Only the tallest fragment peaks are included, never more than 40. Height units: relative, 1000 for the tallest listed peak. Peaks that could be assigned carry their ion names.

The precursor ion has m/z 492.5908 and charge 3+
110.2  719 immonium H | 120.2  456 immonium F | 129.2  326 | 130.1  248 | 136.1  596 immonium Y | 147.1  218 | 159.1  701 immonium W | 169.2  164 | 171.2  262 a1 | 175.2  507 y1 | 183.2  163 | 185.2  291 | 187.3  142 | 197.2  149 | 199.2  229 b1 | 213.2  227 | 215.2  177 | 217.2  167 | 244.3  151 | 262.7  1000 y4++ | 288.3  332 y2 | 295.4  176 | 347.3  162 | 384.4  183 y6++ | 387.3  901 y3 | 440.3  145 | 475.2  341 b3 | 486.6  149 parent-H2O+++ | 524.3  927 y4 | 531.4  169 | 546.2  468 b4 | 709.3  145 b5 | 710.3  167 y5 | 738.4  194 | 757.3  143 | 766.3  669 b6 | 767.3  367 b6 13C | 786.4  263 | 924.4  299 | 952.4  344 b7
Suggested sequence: (ac)-RFEAYGWHVIR (0.70)

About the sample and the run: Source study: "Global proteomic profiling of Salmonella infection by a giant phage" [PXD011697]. The sample under study is from Salmonella phage SPN3US. Sample conditions: material: cells; medium: M9CA medium with glucose. Digest: trypsin. Analysis was carried out on Orbitrap Fusion Lumos. Fragment masses are of low resolution, good to about 0.5 m/z.